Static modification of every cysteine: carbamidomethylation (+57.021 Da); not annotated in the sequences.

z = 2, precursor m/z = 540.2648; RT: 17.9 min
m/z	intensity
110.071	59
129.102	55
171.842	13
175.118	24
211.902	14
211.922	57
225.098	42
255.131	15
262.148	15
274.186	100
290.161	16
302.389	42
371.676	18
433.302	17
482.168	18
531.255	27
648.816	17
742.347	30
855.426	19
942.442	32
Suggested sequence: HSIHDTDVR - very high, 99%
PTMs: none
Chemical formula: C44H70N16O16
Explained intensity: 51%
Bonds covered: 4 of 8
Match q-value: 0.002
Order not shown by the fragments: H1-S2, H4-D7
Ions assigned: {"y1": 175.118, "y2": 274.186, "y6": 742.347, "y6 2+": 371.676, "y7": 855.426, "b2": 225.098, "parent-H2O 2+": 531.255, "imm H": 110.071}

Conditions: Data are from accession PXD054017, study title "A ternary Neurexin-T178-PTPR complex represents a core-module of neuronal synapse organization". Organisms in this study: Mus musculus and Rattus norvegicus. Recorded for this sample: material: brain membrane fraction; treatment: none (input membranes); method: Q Exactive HF-X, HCD top25. The digestion used trypsin. The spectra were recorded with HCD fragmentation.